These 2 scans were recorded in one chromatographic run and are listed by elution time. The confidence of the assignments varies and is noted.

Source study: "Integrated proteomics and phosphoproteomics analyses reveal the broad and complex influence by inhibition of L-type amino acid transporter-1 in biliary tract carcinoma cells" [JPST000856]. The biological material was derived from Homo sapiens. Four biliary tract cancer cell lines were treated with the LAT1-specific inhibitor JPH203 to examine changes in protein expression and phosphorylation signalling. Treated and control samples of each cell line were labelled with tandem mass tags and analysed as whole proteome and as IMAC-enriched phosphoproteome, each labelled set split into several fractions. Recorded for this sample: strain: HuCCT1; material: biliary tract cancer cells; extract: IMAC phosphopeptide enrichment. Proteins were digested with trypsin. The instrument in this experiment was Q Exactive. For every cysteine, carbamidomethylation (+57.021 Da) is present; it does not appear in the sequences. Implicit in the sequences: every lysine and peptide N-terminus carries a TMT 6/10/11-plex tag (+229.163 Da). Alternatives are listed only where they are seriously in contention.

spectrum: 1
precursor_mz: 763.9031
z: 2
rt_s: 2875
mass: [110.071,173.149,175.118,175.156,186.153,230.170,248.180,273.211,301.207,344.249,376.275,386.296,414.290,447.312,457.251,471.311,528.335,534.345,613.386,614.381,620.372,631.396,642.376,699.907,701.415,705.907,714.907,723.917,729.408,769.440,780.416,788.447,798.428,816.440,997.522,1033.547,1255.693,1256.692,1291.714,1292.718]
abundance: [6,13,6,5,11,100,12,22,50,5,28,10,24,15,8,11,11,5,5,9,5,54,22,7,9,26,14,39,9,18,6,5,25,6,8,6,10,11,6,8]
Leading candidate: ALGGNSS(ph)PSAK
Reliability: very strong
Elemental formula: C56[13C]8H110N15[15N]2O23P
Peak assignments: 230.170 = tag ion, 273.211 = a1, 301.207 = b1, 376.275 = y1, 386.296 = a2, 414.290 = b2, 447.312 = y2, 471.311 = b3, 528.335 = b4, 534.345 = y3, 613.386 = y4-H2O, 614.381 = a5, 631.396 = y4, 642.376 = b5, 701.415 = a6, 714.907 = precursor-H3PO4++, 729.408 = b6, 798.428 = b7-H3PO4

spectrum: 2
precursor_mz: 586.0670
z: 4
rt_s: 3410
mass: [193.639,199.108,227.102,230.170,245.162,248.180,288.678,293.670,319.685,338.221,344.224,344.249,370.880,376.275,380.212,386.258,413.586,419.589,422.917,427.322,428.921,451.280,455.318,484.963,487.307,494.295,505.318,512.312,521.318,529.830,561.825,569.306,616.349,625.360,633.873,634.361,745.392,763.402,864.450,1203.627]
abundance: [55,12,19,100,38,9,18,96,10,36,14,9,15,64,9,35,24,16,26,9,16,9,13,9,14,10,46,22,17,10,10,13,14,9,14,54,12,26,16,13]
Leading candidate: RMSPKPELT(ph)EEQ(deam)K
Reliability: very weak
Peak assignments: 193.639 = b1++, 199.108 = internal PE-CO, 227.102 = internal PE, 230.170 = tag ion, 293.670 = b3-H2O++, 376.275 = y1, 427.322 = internal PK-CO, 428.921 = b7+++, 455.318 = internal PK, 487.307 = y2-H2O, 505.318 = y2, 521.318 = b5-NH3++, 529.830 = b5++, 616.349 = y3-H2O, 633.873 = b7-H2O++, 634.361 = y3, 745.392 = y4-H2O, 763.402 = y4